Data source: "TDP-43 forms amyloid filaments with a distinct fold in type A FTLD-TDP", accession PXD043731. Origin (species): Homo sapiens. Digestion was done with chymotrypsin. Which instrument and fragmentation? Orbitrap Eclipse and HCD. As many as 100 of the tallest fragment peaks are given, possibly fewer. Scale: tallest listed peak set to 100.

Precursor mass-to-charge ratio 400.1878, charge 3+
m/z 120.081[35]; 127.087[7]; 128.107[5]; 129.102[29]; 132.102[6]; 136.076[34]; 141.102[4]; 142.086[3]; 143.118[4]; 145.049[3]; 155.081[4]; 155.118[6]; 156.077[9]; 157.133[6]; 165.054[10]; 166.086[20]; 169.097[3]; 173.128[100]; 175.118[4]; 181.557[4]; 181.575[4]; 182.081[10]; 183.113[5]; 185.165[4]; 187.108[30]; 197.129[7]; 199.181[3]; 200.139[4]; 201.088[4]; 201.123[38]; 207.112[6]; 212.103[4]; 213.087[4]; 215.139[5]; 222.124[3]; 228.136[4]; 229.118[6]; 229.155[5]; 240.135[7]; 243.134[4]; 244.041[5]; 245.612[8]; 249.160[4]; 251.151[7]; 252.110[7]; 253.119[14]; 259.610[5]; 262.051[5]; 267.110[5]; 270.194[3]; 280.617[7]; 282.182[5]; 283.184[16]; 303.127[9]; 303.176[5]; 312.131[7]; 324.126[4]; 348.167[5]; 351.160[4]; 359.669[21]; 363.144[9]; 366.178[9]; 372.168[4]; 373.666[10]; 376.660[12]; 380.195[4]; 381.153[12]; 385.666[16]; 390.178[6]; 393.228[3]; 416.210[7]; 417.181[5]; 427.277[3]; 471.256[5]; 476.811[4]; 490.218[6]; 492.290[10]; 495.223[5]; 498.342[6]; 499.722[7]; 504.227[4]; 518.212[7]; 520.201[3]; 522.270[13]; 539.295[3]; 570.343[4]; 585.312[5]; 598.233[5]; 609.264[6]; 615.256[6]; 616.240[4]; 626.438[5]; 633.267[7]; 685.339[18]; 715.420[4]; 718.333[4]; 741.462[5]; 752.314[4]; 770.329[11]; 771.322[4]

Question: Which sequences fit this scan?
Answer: {"SLDIHENHSF": "high, 99%"}

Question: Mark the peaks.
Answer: y1 = 166.09, y2 = 253.12, y3 = 390.18, y4 = 504.23, y5 = 633.27, y6 = 770.33, y6++ = 385.67, y8++ = 499.72, b2 = 201.12, b6++ = 348.17, y3-H2O = 372.17, y5-H2O = 615.26, y5-NH3 = 616.24, y6-H2O = 752.31, y6-H2O++ = 376.66, b2-H2O = 183.11, a2 = 173.13, int. HEN-H2O = 363.14, int. DIH = 366.18, int. IHE = 380.20, int. HEN = 381.15, int. DIHE = 495.22, int. HENH = 518.21, imm(F) = 120.08

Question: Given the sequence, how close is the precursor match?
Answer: Since the calculated m/z is 400.1878, the error works out to +0.1 ppm.

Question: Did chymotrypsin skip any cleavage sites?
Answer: Missed sites: 1, after L2.

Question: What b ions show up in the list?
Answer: b2 and b6.